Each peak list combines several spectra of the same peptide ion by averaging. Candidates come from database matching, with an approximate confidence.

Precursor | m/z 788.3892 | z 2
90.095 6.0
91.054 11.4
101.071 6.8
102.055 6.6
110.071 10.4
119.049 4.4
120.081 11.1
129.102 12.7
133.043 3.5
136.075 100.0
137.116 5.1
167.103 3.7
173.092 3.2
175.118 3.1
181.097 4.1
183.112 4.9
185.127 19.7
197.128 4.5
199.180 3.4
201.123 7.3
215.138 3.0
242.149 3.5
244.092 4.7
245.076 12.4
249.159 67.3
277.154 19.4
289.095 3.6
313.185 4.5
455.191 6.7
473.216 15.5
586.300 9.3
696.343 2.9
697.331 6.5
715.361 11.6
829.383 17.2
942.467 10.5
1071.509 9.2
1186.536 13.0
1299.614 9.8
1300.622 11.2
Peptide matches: {"YIIDELDQIC(+57.02)QR(+10.01)": "99%"}
Elemental formula: C61[13C]6H108N14[15N]4O23S
Monoisotopic mass: 1574.7638 Da
Matched intensity: 75%
Species: Escherichia coli
Order not shown by the fragments: Y1-I2, D7-Q8
Assignments: 101.071 -> immonium Q, 102.055 -> immonium E, 133.043 -> immonium C(cam), 136.075 -> immonium Y, 185.127 -> y1, 242.149 -> int. QI, 244.092 -> int. DQ, 245.076 -> int. DE, 249.159 -> a2, 277.154 -> b2, 289.095 -> int. C(+57.02)Q, 313.185 -> y2, 473.216 -> y3, 586.300 -> y4, 697.331 -> y5-NH3, 829.383 -> y6, 942.467 -> y7, 1071.509 -> y8, 1186.536 -> y9, 1299.614 -> y10, 1300.622 -> y10 iso1

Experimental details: The analysed material came from Escherichia coli. Spectra were acquired by HCD fragmentation.